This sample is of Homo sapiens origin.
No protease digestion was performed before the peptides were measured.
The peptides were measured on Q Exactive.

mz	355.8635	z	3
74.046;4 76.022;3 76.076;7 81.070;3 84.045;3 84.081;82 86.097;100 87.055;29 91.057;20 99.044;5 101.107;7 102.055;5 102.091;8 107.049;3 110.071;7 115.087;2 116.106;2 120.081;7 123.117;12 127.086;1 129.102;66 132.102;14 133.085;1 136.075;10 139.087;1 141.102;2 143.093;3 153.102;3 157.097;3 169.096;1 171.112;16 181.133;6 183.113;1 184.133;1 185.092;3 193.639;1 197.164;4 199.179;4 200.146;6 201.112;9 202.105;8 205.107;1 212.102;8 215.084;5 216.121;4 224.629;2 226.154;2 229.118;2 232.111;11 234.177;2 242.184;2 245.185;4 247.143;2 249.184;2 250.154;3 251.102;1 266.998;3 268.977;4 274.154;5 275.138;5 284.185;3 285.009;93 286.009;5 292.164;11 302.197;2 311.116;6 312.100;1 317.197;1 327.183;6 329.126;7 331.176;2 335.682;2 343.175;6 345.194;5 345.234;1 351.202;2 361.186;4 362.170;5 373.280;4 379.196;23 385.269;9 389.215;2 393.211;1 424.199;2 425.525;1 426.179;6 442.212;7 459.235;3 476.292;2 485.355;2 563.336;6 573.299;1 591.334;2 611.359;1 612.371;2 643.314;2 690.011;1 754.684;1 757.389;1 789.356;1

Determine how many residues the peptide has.
9 residues in total.

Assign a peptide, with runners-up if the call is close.
  KYSPNCKLL [confident, 99%]

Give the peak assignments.
84.081 Imm-K-NH3
86.097 Imm-L/I
87.055 Imm-N
101.107 a1
132.102 y1
136.075 Imm-Y
245.185 y2
274.154 b2-H2O
275.138 b2-NH3
292.164 b2
335.682 y6-NH3++
345.194 int(CKL)
351.202 a3
361.186 b3-H2O
362.170 b3-NH3
373.280 y3
379.196 b3
459.235 b8-NH3++
476.292 y4
573.299 y5-NH3
757.389 y7-NH3